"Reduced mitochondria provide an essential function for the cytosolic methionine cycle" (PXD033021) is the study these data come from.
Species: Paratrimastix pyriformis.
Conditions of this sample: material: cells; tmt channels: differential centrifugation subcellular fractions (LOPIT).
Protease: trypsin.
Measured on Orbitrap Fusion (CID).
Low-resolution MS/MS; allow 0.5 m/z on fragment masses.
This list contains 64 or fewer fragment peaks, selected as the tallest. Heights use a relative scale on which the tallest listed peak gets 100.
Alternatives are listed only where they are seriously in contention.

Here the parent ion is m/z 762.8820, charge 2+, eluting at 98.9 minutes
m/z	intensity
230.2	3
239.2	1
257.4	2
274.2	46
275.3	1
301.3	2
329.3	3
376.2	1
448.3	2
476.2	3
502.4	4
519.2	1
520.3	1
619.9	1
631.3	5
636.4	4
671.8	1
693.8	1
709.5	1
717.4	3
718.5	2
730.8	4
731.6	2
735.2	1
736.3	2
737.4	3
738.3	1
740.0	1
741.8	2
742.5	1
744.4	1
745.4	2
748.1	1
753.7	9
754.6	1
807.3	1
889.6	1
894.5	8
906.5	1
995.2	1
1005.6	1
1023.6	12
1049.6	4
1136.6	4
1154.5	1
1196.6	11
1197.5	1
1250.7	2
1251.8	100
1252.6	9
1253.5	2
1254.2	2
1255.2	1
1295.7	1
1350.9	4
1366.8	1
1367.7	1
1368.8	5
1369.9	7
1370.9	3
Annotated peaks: 274.2 y2; 502.4 y4; 631.3 y5; 1049.6 y8; 1196.6 y9; 329.3 b1; 476.2 b2; 636.4 b3; 894.5 b5; 1023.6 b6; 1136.6 b7; 1251.8 b8; 1350.9 b9; 737.4 a4; 753.7 p-H2O++; 1197.5 y9 isotope; 1252.6 b8 isotope
Best match: [TMT6plex]-VFC[Carbamidomethyl]EEELDVR, probability 0.99
Theoretical neutral mass: 1523.7493 Da; Error: +0.1 ppm; Explained intensity: 75%; Source protein: Dynein heavy chain, cytoplasmic (PAPYR_1884, A0ABQ8UVI2); Organism: Paratrimastix pyriformis